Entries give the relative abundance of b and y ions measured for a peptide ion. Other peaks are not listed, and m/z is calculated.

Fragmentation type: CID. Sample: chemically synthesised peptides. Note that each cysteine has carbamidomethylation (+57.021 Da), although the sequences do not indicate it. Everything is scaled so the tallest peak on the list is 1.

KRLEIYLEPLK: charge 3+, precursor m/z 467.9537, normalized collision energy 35
143.105 0.01 <b2²⁺>, 147.113 0.09 <y1>
260.197 0.05 <y2>, 264.169 0.03 <b4²⁺>
285.203 0.02 <b2>, 300.192 0.11 <y5²⁺>
320.711 0.17 <b5²⁺>, 357.250 0.64 <y3>
381.723 0.37 <y6²⁺>, 398.287 0.02 <b3>
402.242 0.28 <b6²⁺>, 438.265 0.07 <y7²⁺>
458.784 0.18 <b7²⁺>, 486.292 0.39 <y4>
523.306 0.30 <b8²⁺>, 527.330 0.15 <b4>
559.329 0.01 <y9²⁺>, 571.832 0.17 <b9²⁺>
599.376 1.00 <y5>, 628.374 0.33 <b10²⁺>
637.379 0.10 <y10²⁺>, 640.414 0.16 <b5>
762.440 0.41 <y6>, 803.477 0.06 <b6>
875.524 0.03 <y7>, 916.561 0.02 <b7>
1004.566 0.01 <y8>, 1045.604 0.02 <b8>
1117.650 0.01 <y9>, 1142.657 0.01 <b9>

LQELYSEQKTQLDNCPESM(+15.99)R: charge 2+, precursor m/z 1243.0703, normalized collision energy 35
371.193 0.03 <b3>, 409.186 0.05 <y3>
484.277 0.06 <b4>, 538.229 0.01 <y4>
610.812 0.01 <b10²⁺>, 633.266 0.01 <y10²⁺>
635.282 0.24 <y5>, 647.340 0.07 <b5>
674.841 0.01 <b11²⁺>, 683.790 0.04 <y11²⁺>
731.383 0.17 <b12²⁺>, 734.372 0.04 <b6>
788.896 0.01 <b13²⁺>, 795.312 0.13 <y6>
863.415 0.10 <b7>, 876.388 0.01 <y14²⁺>
909.355 1.00 <y7>, 919.904 0.09 <y15²⁺>
974.459 0.06 <b16²⁺>, 991.473 0.10 <b8>
1024.382 0.33 <y8>, 1038.981 0.01 <b17²⁺>
1057.978 0.09 <y17²⁺>, 1119.568 0.19 <b9>
1122.499 0.03 <y18²⁺>, 1137.466 0.29 <y9>
1156.015 0.03 <b19²⁺>, 1186.528 0.11 <y19²⁺>
1220.616 0.25 <b10>, 1265.525 0.13 <y10>
1348.674 0.32 <b11>, 1366.573 0.31 <y11>
1461.758 0.26 <b12>, 1494.667 0.11 <y12>
1576.785 0.70 <b13>, 1622.726 0.08 <y13>
1690.828 0.08 <b14>, 1838.801 0.07 <y15>
1850.859 0.07 <b15>

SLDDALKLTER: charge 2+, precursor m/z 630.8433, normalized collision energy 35
201.123 0.08 <b2>, 304.162 0.07 <y2>
316.150 0.08 <b3>, 323.698 0.01 <y5²⁺>
372.200 0.02 <b7²⁺>, 380.240 0.02 <y6²⁺>
405.209 0.45 <y3>, 415.758 0.17 <y7²⁺>
431.177 0.13 <b4>, 473.272 0.43 <y8²⁺>
479.266 0.01 <b9²⁺>, 502.214 0.18 <b5>
518.293 1.00 <y4>, 530.785 0.94 <y9²⁺>
543.787 0.01 <b10²⁺>, 587.327 0.22 <y10²⁺>
615.298 0.17 <b6>, 646.388 0.97 <y5>
743.393 0.05 <b7>, 759.472 0.65 <y6>
830.509 0.47 <y7>, 856.477 0.25 <b8>
945.536 0.21 <y8>, 957.525 0.05 <b9>
1060.563 0.48 <y9>, 1086.568 0.13 <b10>

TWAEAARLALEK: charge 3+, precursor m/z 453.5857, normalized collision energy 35
138.581 0.01 <y2²⁺>, 147.113 0.01 <y1>
195.123 0.01 <y3²⁺>, 276.155 0.01 <y2>
287.184 0.01 <y5²⁺>, 288.134 0.17 <b2>
359.171 0.01 <b3>, 365.235 0.01 <y6²⁺>
389.239 0.01 <y3>, 400.753 0.01 <y7²⁺>
436.272 0.05 <y8²⁺>, 460.277 0.01 <y4>
485.759 0.01 <b9²⁺>, 488.214 0.01 <b4>
500.793 0.06 <y9²⁺>, 536.311 1.00 <y10²⁺>
542.301 0.01 <b10²⁺>, 559.251 0.01 <b5>
573.361 0.01 <y5>, 606.822 0.01 <b11²⁺>
629.351 0.08 <y11²⁺>, 630.288 0.02 <b6>
729.462 0.01 <y6>, 786.389 0.01 <b7>
800.499 0.01 <y7>, 871.536 0.01 <y8>
970.510 0.01 <b9>, 1000.579 0.01 <y9>
1071.616 0.01 <y10>, 1083.595 0.01 <b10>

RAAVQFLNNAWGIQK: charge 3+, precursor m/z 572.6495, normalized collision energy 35
223.142 0.01 <y4²⁺>, 228.146 0.01 <b2>
263.658 0.03 <b5²⁺>, 275.171 0.10 <y2>
299.183 0.01 <b3>, 316.182 0.01 <y5²⁺>
337.193 0.11 <b6²⁺>, 351.700 0.01 <y6²⁺>
388.255 0.04 <y3>, 393.735 0.31 <b7²⁺>
398.251 0.03 <b4>, 408.722 0.03 <y7²⁺>
445.277 0.34 <y4>, 450.756 0.10 <b8²⁺>
465.743 0.11 <y8²⁺>, 507.778 0.25 <b9²⁺>
522.285 0.06 <y9²⁺>, 526.310 0.13 <b5>
543.296 1.00 <b10²⁺>, 595.819 0.03 <y10²⁺>
631.356 0.54 <y5>, 636.336 0.16 <b11²⁺>
664.847 0.12 <b12²⁺>, 673.378 0.26 <b6>
702.393 0.16 <y6>, 709.383 0.01 <y12²⁺>
721.389 0.32 <b13²⁺>, 785.418 0.24 <b14²⁺>
786.462 0.18 <b7>, 816.436 0.14 <y7>
900.505 0.02 <b8>, 930.479 0.21 <y8>
1014.548 0.01 <b9>, 1043.563 0.02 <y9>
1085.585 0.02 <b10>, 1190.632 0.01 <y10>
1271.664 0.01 <b11>, 1328.686 0.01 <b12>

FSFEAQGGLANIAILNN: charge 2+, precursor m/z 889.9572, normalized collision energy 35
247.104 0.01 <y2>, 360.188 0.39 <y3>
382.176 0.01 <b3>, 473.272 0.23 <y4>
511.219 0.12 <b4>, 544.309 0.29 <y5>
582.256 0.07 <b5>, 657.393 0.15 <y6>
710.314 0.83 <b6>, 767.336 0.21 <b7>
771.436 0.37 <y7>, 824.357 0.26 <b8>
842.473 0.48 <y8>, 937.441 0.57 <b9>
955.557 0.06 <y9>, 1008.479 0.39 <b10>
1012.579 0.10 <y10>, 1069.600 0.45 <y11>
1122.521 0.20 <b11>, 1197.659 0.21 <y12>
1235.605 0.64 <b12>, 1268.696 0.21 <y13>
1306.643 0.50 <b13>, 1397.738 0.03 <y14>
1419.727 1.00 <b14>, 1532.811 0.43 <b15>
1631.839 0.01 <y16>, 1646.854 0.01 <b16>

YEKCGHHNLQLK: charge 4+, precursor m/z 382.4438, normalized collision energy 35
130.602 0.15 <y2²⁺>, 194.631 0.01 <y3²⁺>
251.485 0.14 <y6³⁺>, 291.123 0.17 <b4²⁺>
297.172 0.07 <y7³⁺>, 319.634 0.05 <b5²⁺>
376.724 0.01 <y6²⁺>, 388.163 0.60 <b6²⁺>
388.255 0.60 <y3>, 421.208 0.04 <b3>
456.693 0.80 <b7²⁺>, 460.887 0.12 <b11³⁺>
473.764 0.14 <y8²⁺>, 501.340 0.28 <y4>
513.714 1.00 <b8²⁺>, 570.256 0.67 <b9²⁺>
581.239 0.03 <b4>, 615.382 0.22 <y5>
634.285 0.60 <b10²⁺>, 638.260 0.01 <b5>
682.349 0.01 <y11²⁺>, 690.828 0.01 <b11²⁺>
752.441 0.03 <y6>, 775.319 0.03 <b6>
889.500 0.01 <y7>, 912.378 0.01 <b7>

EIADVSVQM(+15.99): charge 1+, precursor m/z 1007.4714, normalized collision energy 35
294.112 0.29 <y2>, 314.171 0.01 <b3>
393.180 0.28 <y3>, 429.198 0.11 <b4>
480.212 1.00 <y4>, 528.266 0.24 <b5>
579.281 0.53 <y5>, 615.298 0.27 <b6>
694.308 0.28 <y6>, 714.367 0.60 <b7>
765.345 0.33 <y7>, 842.425 0.67 <b8>
878.429 0.01 <y8>

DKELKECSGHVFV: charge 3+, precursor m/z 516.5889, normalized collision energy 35
187.090 0.05 <b3²⁺>, 244.129 0.03 <b2>
251.145 0.01 <y4²⁺>, 265.155 0.17 <y2>
307.679 0.01 <b5²⁺>, 323.171 0.01 <y6²⁺>
364.223 0.02 <y3>, 372.200 0.01 <b6²⁺>
373.172 0.03 <b3>, 403.187 0.02 <y7²⁺>
452.216 0.04 <b7²⁺>, 486.256 0.04 <b4>
495.732 0.02 <b8²⁺>, 501.282 0.05 <y4>
531.755 0.02 <y9²⁺>, 558.303 0.01 <y5>
588.298 0.11 <y10²⁺>, 592.772 0.27 <b10²⁺>
614.351 0.02 <b5>, 642.306 1.00 <b11²⁺>
645.336 0.02 <y6>, 652.819 0.22 <y11²⁺>
715.840 0.24 <b12²⁺>, 716.866 0.07 <y12²⁺>
743.393 0.01 <b6>, 805.366 0.04 <y7>
903.424 0.01 <b7>, 934.409 0.01 <y8>
990.456 0.01 <b8>, 1047.478 0.01 <b9>
1062.504 0.01 <y9>, 1184.536 0.01 <b10>